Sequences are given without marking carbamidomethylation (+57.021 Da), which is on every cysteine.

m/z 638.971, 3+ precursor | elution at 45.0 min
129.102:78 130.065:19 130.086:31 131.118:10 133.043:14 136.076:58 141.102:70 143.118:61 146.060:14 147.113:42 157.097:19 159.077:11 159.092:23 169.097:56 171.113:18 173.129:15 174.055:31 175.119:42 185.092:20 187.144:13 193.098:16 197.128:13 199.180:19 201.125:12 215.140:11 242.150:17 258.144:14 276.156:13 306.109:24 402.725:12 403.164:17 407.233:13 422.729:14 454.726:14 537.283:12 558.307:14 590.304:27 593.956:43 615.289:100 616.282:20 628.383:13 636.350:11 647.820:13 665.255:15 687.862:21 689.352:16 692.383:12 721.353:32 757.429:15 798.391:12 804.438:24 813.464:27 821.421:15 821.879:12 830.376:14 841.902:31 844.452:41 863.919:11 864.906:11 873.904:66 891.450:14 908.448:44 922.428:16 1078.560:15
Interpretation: APSW(+31.99)FDTGLSEM(+15.99)RLEK, probability 90%
Elemental formula: C83H127N21O29S; Bonds covered: 12 of 15; From protein: Alpha-crystallin B chain (CRYAB, P02511); Residues: 57-72; Measured neutral mass: 1913.891 Da
Matched peaks:
* 129.102 = y1-H2O
* 130.086 = y1-NH3
* 141.102 = a2
* 147.113 = y1
* 159.092 = immonium W
* 169.097 = b2
* 258.144 = y2-H2O
* 276.156 = y2
* 403.164 = int PSW(+31.99)
* 422.729 = y7-CH4SO++
* 454.726 = y7++
* 558.307 = y10-CH4SO++
* 590.304 = y10++
* 615.289 = y15+++
* 647.820 = y11++
* 665.255 = int PSW(+31.99)FD
* 689.352 = y12-CH4SO++
* 692.383 = y5
* 721.353 = y12++
* 798.391 = y13-CH4SO++
* 821.421 = y6
* 821.879 = y13-NH3++
* 830.376 = y13++
* 841.902 = y14-CH4SO++
* 844.452 = y7-CH4SO
* 864.906 = y14-H2O++
* 873.904 = y14++
* 908.448 = y7
* 922.428 = y15++
* 1078.560 = y9

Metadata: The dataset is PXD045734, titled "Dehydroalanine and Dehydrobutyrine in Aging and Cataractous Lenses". The origin of the sample is Homo sapiens. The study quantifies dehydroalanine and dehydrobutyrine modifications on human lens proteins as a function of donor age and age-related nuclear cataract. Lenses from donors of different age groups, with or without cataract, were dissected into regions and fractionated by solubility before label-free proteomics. Digestion was done with trypsin. The instrument was Q Exactive, and the fragmentation method was HCD.